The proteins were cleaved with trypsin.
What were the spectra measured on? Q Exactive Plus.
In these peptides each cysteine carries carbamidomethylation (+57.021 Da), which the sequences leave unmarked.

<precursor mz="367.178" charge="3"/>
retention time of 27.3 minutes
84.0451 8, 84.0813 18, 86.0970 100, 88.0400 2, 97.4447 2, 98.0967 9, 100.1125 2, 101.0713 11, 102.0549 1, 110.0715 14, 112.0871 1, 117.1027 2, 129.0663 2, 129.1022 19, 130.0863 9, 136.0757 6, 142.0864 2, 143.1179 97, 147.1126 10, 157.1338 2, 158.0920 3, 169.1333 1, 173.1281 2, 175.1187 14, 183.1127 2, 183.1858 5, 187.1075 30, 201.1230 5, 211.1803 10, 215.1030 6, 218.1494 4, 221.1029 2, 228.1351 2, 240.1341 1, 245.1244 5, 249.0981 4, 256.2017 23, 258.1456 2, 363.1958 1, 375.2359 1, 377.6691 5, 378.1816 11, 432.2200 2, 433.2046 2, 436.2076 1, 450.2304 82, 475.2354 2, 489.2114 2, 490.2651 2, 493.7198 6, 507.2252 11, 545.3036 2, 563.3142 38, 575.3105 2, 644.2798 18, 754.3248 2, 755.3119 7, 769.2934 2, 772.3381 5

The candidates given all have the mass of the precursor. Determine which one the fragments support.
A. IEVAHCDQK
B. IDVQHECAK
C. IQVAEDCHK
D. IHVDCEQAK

Answer: B, IDVQHECAK.

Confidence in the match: 99%
Peak annotations: 84.0451 (imm E-H2O), 84.0813 (imm K-NH3), 86.0970 (imm L/I), 88.0400 (imm D), 101.0713 (imm Q), 102.0549 (imm E), 110.0715 (imm H), 129.1022 (y1-H2O), 130.0863 (y1-NH3), 147.1126 (y1), 201.1230 (a2), 218.1494 (y2), 377.6691 (y6-H2O^2), 378.1816 (y3), 436.2076 (y7^2), 489.2114 (y4-H2O), 493.7198 (y8^2), 507.2252 (y4), 644.2798 (y5), 754.3248 (y6-H2O), 755.3119 (y6-NH3), 772.3381 (y6)